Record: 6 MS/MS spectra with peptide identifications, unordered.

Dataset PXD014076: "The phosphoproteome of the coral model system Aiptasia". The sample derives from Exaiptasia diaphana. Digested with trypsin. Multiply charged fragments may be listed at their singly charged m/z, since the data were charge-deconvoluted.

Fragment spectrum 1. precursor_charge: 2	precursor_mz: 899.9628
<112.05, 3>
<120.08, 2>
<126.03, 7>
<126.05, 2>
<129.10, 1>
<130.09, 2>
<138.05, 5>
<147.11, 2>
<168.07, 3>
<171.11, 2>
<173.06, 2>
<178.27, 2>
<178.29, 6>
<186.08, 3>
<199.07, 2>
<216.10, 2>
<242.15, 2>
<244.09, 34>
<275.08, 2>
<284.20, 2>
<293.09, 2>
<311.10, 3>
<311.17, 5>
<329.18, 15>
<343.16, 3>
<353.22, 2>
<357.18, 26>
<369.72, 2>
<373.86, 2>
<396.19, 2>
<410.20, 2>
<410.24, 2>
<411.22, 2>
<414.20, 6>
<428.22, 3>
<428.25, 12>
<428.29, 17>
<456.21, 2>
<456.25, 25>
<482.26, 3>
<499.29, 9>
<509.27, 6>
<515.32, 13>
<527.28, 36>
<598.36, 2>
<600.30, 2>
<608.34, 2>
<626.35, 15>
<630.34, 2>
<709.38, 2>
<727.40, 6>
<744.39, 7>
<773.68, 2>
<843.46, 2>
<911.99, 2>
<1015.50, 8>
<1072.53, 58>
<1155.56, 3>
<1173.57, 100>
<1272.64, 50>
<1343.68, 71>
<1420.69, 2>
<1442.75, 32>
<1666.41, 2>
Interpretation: N[Deamidated]GAIVAVTGDGVNDSPALK 99%
Mass error: +0.1 ppm
Peak assignments: 1173.57 [y12], 1343.68 [y14], 1072.53 [y11], 1272.64 [y13], 527.28 [b6], 244.09 [b3], 1442.75 [y15], 357.18 [b4], 456.25 [b5], 428.29 [y4], 329.18 [a4], 626.35 [b7], 515.32 [y5], 428.25 [a5], 499.29 [a6], 1015.50 [y10], 744.39 [y7], 509.27 [b6-H2O], 727.40 [b8], 1155.56 [y12-H2O], 216.10 [a3], 630.34 [y6], 284.20 [AIV internal], 173.06 [b2], 147.11 [y1], 171.11 [VA internal], 709.38 [b8-H2O], 598.36 [a7], 843.46 [y8], 608.34 [b7-H2O], 130.09 [y1-NH3], 242.15 [GAI internal], 129.10 [y1-H2O]

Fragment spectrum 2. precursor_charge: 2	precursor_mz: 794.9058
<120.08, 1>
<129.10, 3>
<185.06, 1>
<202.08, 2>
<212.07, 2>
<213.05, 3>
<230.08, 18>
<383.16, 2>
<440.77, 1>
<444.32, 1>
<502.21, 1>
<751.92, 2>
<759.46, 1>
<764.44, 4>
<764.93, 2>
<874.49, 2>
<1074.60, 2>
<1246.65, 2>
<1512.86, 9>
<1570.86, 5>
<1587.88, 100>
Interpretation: DNLGDSLDSVEALIK 90%
Mass error: -1.3 ppm
Protein: Spectrin alpha chain (A0A913XIN2)
Protein's organism: Exaiptasia diaphana
Peak assignments: 230.08 [b2], 129.10 [y1-H2O], 213.05 [b2-NH3], 1074.60 [y10], 383.16 [b4-NH3], 874.49 [y8], 212.07 [b2-H2O], 202.08 [a2], 1246.65 [y12], 444.32 [y4], 759.46 [y7]

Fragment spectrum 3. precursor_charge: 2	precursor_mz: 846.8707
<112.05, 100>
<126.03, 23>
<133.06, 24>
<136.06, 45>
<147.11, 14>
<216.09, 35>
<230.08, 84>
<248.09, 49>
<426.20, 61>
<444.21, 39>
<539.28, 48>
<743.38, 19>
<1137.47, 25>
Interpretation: DNLTLWTSEQEQDN 90%
Mass error: -0.4 ppm
Protein: 14-3-3 domain-containing protein (A0A913XFX7)
Protein's organism: Exaiptasia diaphana
Peak assignments: 230.08 [b2], 426.20 [b4-H2O], 248.09 [y2], 539.28 [b5-H2O], 444.21 [b4], 133.06 [y1], 743.38 [b6]

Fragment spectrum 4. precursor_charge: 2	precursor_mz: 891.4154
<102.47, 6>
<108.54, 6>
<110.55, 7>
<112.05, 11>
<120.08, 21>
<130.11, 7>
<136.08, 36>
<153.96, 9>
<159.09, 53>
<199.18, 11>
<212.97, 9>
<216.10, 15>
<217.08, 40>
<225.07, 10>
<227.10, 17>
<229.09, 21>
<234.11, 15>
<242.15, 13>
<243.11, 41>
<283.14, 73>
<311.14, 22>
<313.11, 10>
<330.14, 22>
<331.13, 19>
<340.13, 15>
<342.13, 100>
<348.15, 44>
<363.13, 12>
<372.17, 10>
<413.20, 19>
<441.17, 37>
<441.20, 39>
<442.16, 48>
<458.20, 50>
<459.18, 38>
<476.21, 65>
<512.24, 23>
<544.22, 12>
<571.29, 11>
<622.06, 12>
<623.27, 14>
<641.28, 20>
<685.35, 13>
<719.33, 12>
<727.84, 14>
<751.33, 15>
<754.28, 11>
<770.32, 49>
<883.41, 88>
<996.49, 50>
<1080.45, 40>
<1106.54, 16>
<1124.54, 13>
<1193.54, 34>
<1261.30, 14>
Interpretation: FYPEDVAEELIQNNT 99%
Mass error: +0.4 ppm
Protein: FERM domain-containing protein (A0A913X903)
Protein's organism: Exaiptasia diaphana
Peak assignments: 342.13 [PED internal], 283.14 [a2], 476.21 [y4], 458.20 [y4-H2O], 348.15 [y3], 243.11 [QN internal], 1080.45 [b9], 217.08 [y2-NH3], 441.20 [PEDV internal], 459.18 [y4-NH3], 136.08 [imm. Y], 1193.54 [b10], 512.24 [PEDVA internal], 330.14 [y3-H2O], 311.14 [b2], 120.08 [imm. F], 229.09 [NN internal], 641.28 [PEDVAE internal], 331.13 [y3-NH3], 227.10 [PE internal], 234.11 [y2], 751.33 [b6], 216.10 [y2-H2O], 242.15 [IQ internal], 685.35 [y6-NH3], 571.29 [y5-H2O], 372.17 [EEL internal]

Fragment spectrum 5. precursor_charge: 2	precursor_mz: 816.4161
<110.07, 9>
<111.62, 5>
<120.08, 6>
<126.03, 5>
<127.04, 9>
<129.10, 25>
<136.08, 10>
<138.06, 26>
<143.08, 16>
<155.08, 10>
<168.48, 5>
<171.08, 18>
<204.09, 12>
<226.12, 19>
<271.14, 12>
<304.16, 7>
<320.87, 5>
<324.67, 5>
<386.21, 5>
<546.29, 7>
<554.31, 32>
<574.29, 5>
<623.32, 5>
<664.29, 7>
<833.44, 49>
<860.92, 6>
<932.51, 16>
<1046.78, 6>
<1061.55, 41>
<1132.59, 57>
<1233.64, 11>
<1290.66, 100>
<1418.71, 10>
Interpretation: AAAGAGTAEVSSILEER 99%
Mass error: +0.9 ppm
Protein: ATP synthase subunit alpha (A0A913X1G2)
Protein's organism: Exaiptasia diaphana
Peak assignments: 1290.66 [y12], 1132.59 [y10], 833.44 [y7], 1061.55 [y9], 932.51 [y8], 143.08 [b2], 271.14 [b4], 1233.64 [y11], 1418.71 [y14], 546.29 [y4], 304.16 [y2]

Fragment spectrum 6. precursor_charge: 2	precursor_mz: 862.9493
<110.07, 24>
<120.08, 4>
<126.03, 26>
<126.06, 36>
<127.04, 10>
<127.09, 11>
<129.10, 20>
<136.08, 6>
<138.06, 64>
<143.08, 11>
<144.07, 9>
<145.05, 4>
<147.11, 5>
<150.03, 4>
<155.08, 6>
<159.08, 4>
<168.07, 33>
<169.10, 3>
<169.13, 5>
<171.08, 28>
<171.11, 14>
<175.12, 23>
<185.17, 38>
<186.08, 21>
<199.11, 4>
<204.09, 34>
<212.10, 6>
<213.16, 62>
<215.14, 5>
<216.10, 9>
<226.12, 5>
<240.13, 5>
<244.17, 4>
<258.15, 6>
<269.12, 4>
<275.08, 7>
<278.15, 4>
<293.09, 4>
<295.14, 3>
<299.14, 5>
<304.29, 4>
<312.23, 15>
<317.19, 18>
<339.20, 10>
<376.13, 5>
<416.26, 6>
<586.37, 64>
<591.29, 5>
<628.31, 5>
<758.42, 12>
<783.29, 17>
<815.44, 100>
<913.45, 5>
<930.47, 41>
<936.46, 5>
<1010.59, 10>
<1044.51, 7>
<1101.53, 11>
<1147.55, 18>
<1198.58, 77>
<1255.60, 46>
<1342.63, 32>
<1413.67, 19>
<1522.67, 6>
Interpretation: VLVASGPGNN[Deamidated]GGDGLVAAR 99%
Mass error: -0.7 ppm
Peak assignments: 815.44 [y9], 1198.58 [y13], 586.37 [y6], 213.16 [b2], 1255.60 [y14], 930.47 [y10], 185.17 [a2], 1342.63 [y15], 175.12 [y1], 1413.67 [y16], 317.19 [y3], 312.23 [b3], 171.11 [VA internal], 758.42 [y8], 127.09 [GP-CO internal], 143.08 [AA internal], 1101.53 [y12], 216.10 [ASG internal], 1044.51 [y11], 212.10 [GPG internal], 258.15 [VAS internal], 155.08 [GP internal], 416.26 [y4], 299.14 [SGPG internal], 591.29 [y13-NH3++], 240.13 [VAS-H2O internal], 628.31 [y14++], 269.12 [PGN internal], 159.08 [AS internal]